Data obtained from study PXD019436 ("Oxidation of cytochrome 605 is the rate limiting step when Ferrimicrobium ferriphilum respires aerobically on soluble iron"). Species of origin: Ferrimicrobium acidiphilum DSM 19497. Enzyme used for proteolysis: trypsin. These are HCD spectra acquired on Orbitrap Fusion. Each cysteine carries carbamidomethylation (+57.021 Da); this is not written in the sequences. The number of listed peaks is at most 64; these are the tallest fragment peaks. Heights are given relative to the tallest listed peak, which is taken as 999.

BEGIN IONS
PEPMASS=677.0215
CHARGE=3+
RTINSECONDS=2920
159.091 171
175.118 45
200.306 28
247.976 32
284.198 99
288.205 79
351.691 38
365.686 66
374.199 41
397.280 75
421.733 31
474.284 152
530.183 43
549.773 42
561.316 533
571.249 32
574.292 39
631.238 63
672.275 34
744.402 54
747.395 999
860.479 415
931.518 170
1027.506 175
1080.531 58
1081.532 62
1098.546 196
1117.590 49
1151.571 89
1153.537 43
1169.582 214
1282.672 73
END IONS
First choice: LGIITAGNGDDAALWSWLR, 99%
Mods: none; Chemical formula: C92H141N25O27; Theoretical neutral mass: 2028.0429 Da; Mass error: -0.1 ppm; Backbone bonds with an ion: 11 of 18; Organism: Ferrimicrobium acidiphilum; Neutral mass: 2028.043 Da; Residues the ladder does not order: L1-I3, T5-D10
Fragment matches: 175.118 -> y1+; 288.205 -> y2+; 474.284 -> y3+; 561.316 -> y4+; 747.395 -> y5+; 374.199 -> y5++; 860.479 -> y6+; 931.518 -> y7+; 1117.590 -> y9+; 284.198 -> b3+; 397.280 -> b4+; 1027.506 -> b11+; 1098.546 -> b12+; 1169.582 -> b13+; 1282.672 -> b14+; 365.686 -> y5-NH3++; 421.733 -> y6-H2O++; 1080.531 -> b12-H2O+; 1081.532 -> b12-NH3+; 1151.571 -> b13-H2O+; 159.091 -> W immonium